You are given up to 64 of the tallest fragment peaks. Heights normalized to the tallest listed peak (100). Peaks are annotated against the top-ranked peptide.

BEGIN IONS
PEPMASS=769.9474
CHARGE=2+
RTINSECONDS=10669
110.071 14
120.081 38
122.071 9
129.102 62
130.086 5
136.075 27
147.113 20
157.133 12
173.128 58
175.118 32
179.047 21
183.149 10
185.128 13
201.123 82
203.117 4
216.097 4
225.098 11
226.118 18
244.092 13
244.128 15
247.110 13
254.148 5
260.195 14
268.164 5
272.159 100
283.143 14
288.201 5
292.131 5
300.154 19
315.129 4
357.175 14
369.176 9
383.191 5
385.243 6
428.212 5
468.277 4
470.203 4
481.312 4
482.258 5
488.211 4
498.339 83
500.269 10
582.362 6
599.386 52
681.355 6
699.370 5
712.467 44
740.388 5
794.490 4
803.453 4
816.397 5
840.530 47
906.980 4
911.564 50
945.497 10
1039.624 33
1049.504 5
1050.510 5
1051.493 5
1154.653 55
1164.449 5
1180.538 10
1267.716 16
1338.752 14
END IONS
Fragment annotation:
- 175.118: y_1 +R
- 288.201: y_2 +L
- 498.339: y_4 +PL
- 599.386: y_5 +T
- 712.467: y_6 +L
- 840.530: y_7 +Q
- 911.564: y_8 +A
- 1039.624: y_9 +Q
- 1154.653: y_10 +D
- 1267.716: y_11 +L
- 1338.752: y_12 +A
- 201.123: b_2 +SL
- 272.159: b_3 +A
- 385.243: b_4 +L
- 500.269: b_5 +D
- 699.370: b_7 +QA
- 481.312: y_4-NH3
- 582.362: y_5-NH3
- 254.148: b_3-H2O
- 482.258: b_5-H2O
- 681.355: b_7-H2O
- 173.128: a_2
- 157.133: int LA-CO
- 185.128: int LA
- 216.097: int DQ-CO
- 244.092: int DQ
- 300.154: int ALD
- 315.129: int DQA
- 357.175: int LDQ
- 428.212: int ALDQ
First choice: SLALDQAQLTPLLR
Confidence in the match: 99%
Could also be: none
Modified residues: none | Explained intensity: 67% | Backbone bonds with an ion: 11 of 13 | Source protein: Tonsoku-like protein (TONSL, Q96HA7) | Position in protein: 1051-1064 | Species: Homo sapiens | Observed mass: 1537.880 Da

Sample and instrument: This sample is of Homo sapiens origin. The sample: strain: K562; treatment: none (nuclear proteome); extract: nuclear extract, FASP digest; method: label-free, UPS2 spike-in. Fragmentation method: HCD.